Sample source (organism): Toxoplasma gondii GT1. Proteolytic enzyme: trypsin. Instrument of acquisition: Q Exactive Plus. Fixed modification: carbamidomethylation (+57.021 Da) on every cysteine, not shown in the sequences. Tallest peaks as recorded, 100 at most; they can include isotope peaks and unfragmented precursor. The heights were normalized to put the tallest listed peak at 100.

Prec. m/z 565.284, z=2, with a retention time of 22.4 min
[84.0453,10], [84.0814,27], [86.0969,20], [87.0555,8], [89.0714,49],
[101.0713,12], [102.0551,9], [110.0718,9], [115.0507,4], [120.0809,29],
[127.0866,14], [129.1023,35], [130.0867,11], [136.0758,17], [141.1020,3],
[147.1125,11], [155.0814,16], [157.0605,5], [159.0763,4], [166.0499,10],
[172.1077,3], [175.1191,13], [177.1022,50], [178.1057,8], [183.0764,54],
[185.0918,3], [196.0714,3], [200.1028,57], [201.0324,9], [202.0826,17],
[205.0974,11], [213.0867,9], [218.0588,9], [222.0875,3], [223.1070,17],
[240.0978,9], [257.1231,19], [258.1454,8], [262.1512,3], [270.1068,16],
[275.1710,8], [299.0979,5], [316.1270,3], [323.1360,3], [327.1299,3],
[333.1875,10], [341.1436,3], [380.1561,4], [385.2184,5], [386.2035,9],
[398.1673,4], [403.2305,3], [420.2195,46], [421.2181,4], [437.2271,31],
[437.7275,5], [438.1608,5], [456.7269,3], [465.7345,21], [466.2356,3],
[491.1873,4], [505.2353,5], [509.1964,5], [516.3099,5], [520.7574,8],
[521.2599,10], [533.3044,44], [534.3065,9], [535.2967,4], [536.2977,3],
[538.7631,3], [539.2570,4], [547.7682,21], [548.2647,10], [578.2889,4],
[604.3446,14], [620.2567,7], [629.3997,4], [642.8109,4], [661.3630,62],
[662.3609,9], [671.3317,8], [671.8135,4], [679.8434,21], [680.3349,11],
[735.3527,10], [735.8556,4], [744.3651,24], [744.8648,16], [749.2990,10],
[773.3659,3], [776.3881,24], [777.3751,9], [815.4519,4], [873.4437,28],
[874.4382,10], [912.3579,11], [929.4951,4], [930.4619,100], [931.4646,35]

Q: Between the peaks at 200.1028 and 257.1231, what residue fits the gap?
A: Here the gap is 57.0203, a match for glycine (G) with its residue mass of 57.0215.

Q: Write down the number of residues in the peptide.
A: The peptide is 12 residues long.

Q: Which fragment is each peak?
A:
imm. Q-NH3 84.05
imm. L/I 86.10
imm. Q 101.07
internal GP-CO 127.09
internal GP 155.08
internal SA 159.08
a2 172.11
y1 175.12
b2-NH3 183.08
internal PD-CO 185.09
b2 200.10
internal PD 213.09
b3-NH3 240.10
b3 257.12
y2 262.15
internal GPD 270.11
internal GPDG 327.13
y3 333.19
internal PDGA 341.14
internal QGPD 398.17
y4 420.22
y9(2+) 437.23
y9(2+) M+1 437.73
y10-H2O(2+) 456.73
y10(2+) 465.73
y10(2+) M+1 466.24
b6-NH3 509.20
y11-H2O(2+) 520.76
y11-H2O(2+) M+1 521.26
y5 533.30
y5 M+1 534.31
y6 604.34
y7 661.36
y7 M+1 662.36
y8 776.39
y9 873.44
y10 930.46
y10 M+1 931.46

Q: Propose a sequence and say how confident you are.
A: AQGPDGALSASR 0.99

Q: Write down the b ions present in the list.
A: b2 and b3.

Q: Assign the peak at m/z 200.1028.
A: m/z 200.1028 corresponds to b2, i.e. the first 2 residues (AQ), charge 1+.

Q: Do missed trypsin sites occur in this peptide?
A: No missed cleavages.